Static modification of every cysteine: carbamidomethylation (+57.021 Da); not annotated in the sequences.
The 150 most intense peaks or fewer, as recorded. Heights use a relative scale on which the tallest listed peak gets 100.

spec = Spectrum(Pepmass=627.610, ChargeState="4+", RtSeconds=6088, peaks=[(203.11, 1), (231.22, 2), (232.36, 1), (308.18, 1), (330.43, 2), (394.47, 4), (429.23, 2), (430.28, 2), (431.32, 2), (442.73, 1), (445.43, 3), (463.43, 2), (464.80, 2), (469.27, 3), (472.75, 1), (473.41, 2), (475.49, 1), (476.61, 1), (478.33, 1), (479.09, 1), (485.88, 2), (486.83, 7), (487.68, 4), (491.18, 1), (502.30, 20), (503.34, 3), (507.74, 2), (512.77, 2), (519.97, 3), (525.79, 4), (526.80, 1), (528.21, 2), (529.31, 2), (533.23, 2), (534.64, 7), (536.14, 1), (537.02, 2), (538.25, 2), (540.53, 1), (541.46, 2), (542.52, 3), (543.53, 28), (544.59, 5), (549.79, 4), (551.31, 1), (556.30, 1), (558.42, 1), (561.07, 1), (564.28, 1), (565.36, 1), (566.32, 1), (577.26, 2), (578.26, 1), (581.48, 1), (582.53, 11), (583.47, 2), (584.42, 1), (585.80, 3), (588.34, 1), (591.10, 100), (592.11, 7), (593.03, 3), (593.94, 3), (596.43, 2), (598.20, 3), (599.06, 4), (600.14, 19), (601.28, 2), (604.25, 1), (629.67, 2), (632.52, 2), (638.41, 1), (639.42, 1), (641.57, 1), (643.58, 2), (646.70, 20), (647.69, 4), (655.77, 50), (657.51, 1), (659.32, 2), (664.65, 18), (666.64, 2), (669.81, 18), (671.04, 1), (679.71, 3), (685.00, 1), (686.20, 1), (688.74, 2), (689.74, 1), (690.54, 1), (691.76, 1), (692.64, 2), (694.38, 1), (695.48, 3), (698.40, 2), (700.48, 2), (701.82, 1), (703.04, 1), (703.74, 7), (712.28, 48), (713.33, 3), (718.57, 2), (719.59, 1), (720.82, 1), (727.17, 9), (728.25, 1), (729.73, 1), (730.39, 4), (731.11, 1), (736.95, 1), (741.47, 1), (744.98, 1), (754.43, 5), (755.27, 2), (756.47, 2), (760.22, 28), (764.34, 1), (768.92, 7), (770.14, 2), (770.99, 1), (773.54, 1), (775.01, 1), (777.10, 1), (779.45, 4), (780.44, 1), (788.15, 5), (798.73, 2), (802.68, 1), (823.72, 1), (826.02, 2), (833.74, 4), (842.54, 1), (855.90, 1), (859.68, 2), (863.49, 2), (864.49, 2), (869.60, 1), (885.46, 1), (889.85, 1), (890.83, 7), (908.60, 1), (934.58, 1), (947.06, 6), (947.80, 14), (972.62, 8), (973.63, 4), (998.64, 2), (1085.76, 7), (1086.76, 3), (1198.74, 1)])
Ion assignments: 445.43 [y4], 502.30 [y5 +G], 591.10 [y11++], 655.77 [y12++ +E], 712.28 [y13++ +L], 727.17 [y20+++], 231.22 [b2 +TE], 730.39 [b7], 859.68 [b8 +E], 972.62 [b9 +L], 1085.76 [b10 +L], 543.53 [b10++], 600.14 [b11++ +L], 664.65 [b12++ +E], 833.74 [b15++ +PLK], 669.81 [b18+++ +LNL], 646.70 [y12-H2O++], 503.34 [y5 isotope], 973.63 [b9 isotope], 1086.76 [b10 isotope]
Peptide candidates:
* TEVSNKAELLLEPLKLNLGGNVR | 99%
Modifications: none
Molecular formula: C110H191N31O35
Calculated mass: 2506.4119 Da
Share of listed intensity explained: 53%
Bond coverage: 11 of 22
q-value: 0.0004
Protein: Apolipoprotein B (APOB, A0A8V0XV56)
Species: Gallus gallus
Order taken from the database: T1-E2, S4-A7, P13-K15, L16-L18, G20-R23

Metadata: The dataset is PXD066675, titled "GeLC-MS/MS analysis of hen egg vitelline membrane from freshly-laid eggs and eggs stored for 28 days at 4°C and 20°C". The sample derives from Gallus gallus. Sample details: strain: Lohmann Tradition laying hens; material: egg vitelline membrane; time: 0 days (freshly laid); treatment: none (freshly laid). The digestion used trypsin. Data were collected on LTQ Orbitrap Velos. Fragment m/z values are accurate only to about 0.5.